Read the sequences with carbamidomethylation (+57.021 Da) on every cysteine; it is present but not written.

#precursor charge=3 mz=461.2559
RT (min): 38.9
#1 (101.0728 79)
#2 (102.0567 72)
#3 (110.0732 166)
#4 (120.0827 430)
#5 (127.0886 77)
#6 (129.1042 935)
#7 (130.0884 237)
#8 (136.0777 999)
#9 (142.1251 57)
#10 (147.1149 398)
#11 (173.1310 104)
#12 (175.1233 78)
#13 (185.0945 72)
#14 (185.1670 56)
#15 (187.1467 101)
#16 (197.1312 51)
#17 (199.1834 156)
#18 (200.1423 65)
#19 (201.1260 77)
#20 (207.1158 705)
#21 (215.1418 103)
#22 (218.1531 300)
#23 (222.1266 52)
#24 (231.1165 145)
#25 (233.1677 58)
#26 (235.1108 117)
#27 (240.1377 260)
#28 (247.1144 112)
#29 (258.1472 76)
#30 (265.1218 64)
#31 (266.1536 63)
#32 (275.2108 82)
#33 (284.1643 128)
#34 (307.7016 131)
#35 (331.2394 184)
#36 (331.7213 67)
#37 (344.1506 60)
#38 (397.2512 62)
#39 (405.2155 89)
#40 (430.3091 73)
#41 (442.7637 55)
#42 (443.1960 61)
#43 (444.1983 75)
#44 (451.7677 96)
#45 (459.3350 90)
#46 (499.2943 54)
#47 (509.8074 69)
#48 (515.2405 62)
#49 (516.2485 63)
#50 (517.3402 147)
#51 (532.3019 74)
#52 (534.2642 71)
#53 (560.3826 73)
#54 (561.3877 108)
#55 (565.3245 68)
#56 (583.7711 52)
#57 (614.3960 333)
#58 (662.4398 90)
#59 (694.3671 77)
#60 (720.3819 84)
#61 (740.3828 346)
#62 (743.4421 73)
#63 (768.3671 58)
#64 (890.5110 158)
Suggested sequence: AYEKFEPSVIAK
Estimated confidence: 99%
Other possibilities: none close
Modifications: none; Molecular formula: C65H100N14O19; Mass error: +12.3 ppm; Bond coverage: 10 of 11; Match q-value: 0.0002; Protein match: Arginine--tRNA ligase (argS, A0AAW8RDA5); Location: 498-509; Organism: Carnobacterium divergens; Neutral mass: 1380.746 Da; Order not shown by the fragments: A1-Y2
Peak labels: imm. E 102.06; imm. F 120.08; y1-18 129.10; y1-17 130.09; imm. Y 136.08; y1 147.11; int. PS 185.09; y2-18 200.14; y2-17 201.13; a2 207.12; y2 218.15; b2 235.11; int. EK-18 240.14; int. EK 258.15; int. PSV-18 266.15; int. PSV 284.16; y6^2 307.70; y3 331.24; int. PSVI 397.25; y4 430.31; y9^2 509.81; y5 517.34; int. EKFE 534.26; y10-18^2 565.32; y6 614.40; y7 743.44; b6 768.37; y8 890.51

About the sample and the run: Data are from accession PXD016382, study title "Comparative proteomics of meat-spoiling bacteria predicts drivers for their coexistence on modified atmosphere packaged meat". Experimental condition: material: bacterial cells; medium: meat simulation medium; time: exponential growth phase. The digest was prepared with trypsin. The spectra come from Q Exactive HF-X, and fragmentation was by HCD.